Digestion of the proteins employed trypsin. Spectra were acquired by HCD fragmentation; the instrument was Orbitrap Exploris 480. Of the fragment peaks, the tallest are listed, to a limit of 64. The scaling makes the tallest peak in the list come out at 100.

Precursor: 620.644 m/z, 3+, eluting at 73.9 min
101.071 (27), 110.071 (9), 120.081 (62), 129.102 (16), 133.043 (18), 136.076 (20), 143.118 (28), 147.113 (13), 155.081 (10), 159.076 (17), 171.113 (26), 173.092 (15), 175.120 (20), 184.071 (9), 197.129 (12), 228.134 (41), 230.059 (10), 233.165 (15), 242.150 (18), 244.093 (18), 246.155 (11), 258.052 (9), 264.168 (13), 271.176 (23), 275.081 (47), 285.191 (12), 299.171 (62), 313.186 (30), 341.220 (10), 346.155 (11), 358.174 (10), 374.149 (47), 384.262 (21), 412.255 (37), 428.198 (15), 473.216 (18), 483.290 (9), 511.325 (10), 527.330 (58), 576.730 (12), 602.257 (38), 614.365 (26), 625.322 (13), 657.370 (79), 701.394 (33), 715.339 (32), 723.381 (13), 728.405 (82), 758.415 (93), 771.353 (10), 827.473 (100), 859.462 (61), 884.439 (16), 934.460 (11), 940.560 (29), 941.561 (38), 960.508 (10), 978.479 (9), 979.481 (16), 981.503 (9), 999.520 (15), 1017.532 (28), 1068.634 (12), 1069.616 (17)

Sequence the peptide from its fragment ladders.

The 3+ precursor ion, m/z 620.644, has neutral mass 1858.910 Da.

Reading from the C-terminal end, the y series starts at water plus a proton (19.018):
y1 175.120: +156.102 = R
y2 246.155: +71.035 = A
y(n) 527.330: +281.175 = an open gap
y(n) 614.365: +87.035 = S
y(n) 701.394: +87.029 = S
y(n) 758.415: +57.021 = G
y(n) 859.462: +101.047 = T
y(n) 960.508: +101.046 = T
y(n) 1017.532: +57.024 = G
From the last y ion to the intact peptide (MH+): 842.39 = an open gap

From the N-terminus, the b series, with one proton (1.007) as its origin:
b2 275.081: +274.074 = a gap, perhaps C(+57.02) + N
b3 374.149: +99.068 = V
b4 473.216: +99.067 = V
b5 602.257: +129.041 = E
b6 715.339: +113.082 = L/I

b 715.339 plus y 1017.532 differs from the neutral mass plus two protons by 128.05 = Q

These steps get as far as <gap 274.074>VVELQGTTGSS<gap 281.175>AR, leaving the gaps open. Mass does not tell L from I, so L stands for either.

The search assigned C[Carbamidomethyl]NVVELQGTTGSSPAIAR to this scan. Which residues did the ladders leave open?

Gap 274.074 -> C[Carbamidomethyl]N (274.074)
Gap 281.175 -> PAI (281.174)
The peptide's calculated mass is 1858.921 Da.

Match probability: 90%
Matched peaks: y8+ at 758.415 | y6-NH3++ at 299.171 | y9+ at 859.462 | y5+ at 527.330 | b2+ at 275.081 | b3+ at 374.149 | b5+ at 602.257 | y7+ at 701.394 | b6+ at 715.339 | internal NVV at 313.186 | y11+ at 1017.532 | Q immonium at 101.071 | y6+ at 614.365 | y1+ at 175.120 | b4+ at 473.216 | a1+ at 133.043 | y11-H2O+ at 999.520 | y5++ at 264.168 | a3+ at 346.155 | y2+ at 246.155 | y10+ at 960.508 | b2-NH3+ at 258.052
Probably mixed in: VAGAIVAPLGAGSR (2+, m/z 619.86): b2+ at 171.113 | b3+ at 228.134 | b5+ at 412.255 | b6+ at 511.325 | y7+ at 657.370 | y8+ at 728.405 | y9+ at 827.473 | y10+ at 940.560